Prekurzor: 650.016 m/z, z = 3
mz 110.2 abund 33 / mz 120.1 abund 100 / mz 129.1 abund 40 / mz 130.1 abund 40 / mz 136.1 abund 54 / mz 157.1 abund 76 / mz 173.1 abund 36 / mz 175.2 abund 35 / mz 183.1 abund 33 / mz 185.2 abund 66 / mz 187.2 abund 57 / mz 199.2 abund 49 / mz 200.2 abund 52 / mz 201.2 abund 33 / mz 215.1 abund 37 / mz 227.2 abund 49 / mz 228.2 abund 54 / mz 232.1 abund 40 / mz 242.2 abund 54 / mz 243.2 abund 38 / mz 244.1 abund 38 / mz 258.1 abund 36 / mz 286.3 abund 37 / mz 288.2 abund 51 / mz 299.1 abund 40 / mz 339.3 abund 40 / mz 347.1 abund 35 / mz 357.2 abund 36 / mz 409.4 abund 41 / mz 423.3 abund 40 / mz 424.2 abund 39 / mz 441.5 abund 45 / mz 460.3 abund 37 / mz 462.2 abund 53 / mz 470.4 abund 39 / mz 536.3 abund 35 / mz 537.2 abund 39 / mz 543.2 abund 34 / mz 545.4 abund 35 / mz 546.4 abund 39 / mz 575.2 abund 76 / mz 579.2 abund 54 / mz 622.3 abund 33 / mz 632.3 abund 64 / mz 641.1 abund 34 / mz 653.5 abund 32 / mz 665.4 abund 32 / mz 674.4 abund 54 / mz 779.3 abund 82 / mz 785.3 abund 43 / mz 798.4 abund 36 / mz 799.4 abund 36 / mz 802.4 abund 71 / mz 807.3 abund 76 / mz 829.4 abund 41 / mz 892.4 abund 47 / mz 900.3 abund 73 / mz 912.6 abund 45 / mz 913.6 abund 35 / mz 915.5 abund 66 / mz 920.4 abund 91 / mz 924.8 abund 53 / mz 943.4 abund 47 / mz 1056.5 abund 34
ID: [Delta:H(2)C(2)]-AHPDVFNILLQVLDDGR (0.75)
Explained peaks: immonium H 110.2, immonium F 120.1, y1-H2O 157.1, y1 175.2, y2 232.1, y3 347.1, y4 462.2, y5 575.2, y6 674.4, y7 802.4, b7 807.3, y8 915.5, b8 920.4

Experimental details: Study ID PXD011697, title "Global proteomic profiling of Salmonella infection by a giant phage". Species: Salmonella phage SPN3US. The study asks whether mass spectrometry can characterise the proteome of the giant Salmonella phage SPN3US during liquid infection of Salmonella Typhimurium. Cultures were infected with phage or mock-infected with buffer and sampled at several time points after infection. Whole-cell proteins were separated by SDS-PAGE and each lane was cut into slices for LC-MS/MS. Recorded for this sample: material: cells; medium: M9CA medium with glucose. Protease used: trypsin. Spectra from Orbitrap Fusion Lumos. Fragments were measured at unit resolution, so match them within 0.5 m/z.